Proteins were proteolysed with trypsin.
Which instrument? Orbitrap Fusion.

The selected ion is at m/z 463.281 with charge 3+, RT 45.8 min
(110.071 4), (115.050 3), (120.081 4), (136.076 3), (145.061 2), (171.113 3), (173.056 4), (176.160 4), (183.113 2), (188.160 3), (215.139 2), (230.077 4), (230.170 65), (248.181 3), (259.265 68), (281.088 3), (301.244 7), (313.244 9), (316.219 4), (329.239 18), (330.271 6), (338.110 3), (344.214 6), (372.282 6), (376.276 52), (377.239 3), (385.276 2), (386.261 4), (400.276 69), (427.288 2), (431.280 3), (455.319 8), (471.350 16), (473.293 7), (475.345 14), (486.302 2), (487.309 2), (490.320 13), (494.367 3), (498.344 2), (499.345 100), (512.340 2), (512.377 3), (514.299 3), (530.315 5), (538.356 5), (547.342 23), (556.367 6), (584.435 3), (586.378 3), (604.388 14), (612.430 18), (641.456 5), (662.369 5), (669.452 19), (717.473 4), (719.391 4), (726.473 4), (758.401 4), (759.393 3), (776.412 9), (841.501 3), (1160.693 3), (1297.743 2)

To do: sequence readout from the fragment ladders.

The precursor at m/z 463.281 with charge 3+ has a neutral mass of 1386.821 Da.

Reading the y ions from the C-terminus, with water plus a proton (19.018) as the start:
y1 376.276: +357.258 = K(+229.16)
y2 490.320: +114.044 = N
y3 547.342: +57.022 = G
y4 662.369: +115.027 = D
y5 719.391: +57.022 = G
y6 776.412: +57.021 = G
From the last y ion to the intact peptide (MH+): 611.42 = a gap that this step does not resolve

The b-ion series, read from the N-terminus, with a start of 1.007 (one proton):
b1 329.239: +328.232 = V with the terminal +229.16
b2 400.276: +71.037 = A
b3 499.345: +99.069 = V
b4 612.430: +113.085 = L/I
b5 669.452: +57.022 = G
b6 726.473: +57.021 = G
b7 841.501: +115.028 = D
From the last b ion to the whole peptide (MH+ - H2O): 528.32 = a gap that this step does not resolve

The matched sequence, (tmt)-VAVLGGDGNK(tmt), has a theoretical mass of 1386.824 Da. Telling L from I takes more than these masses.

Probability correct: 0.99
Fragment matches:
376.276  y(1)
490.320  y(2)
547.342  y(3)
662.369  y(4)
719.391  y(5)
776.412  y(6)
329.239  b(1)
400.276  b(2)
499.345  b(3)
612.430  b(4)
669.452  b(5)
726.473  b(6)
841.501  b(7)
473.293  y(2)-17
530.315  y(3)-17
758.401  y(6)-18
759.393  y(6)-17
301.244  a(1)
372.282  a(2)
471.350  a(3)
584.435  a(4)
641.456  a(5)
115.050  int GG
145.061  int GD-28
171.113  int AV
173.056  int GD
230.077  int GGD
230.170  whole tag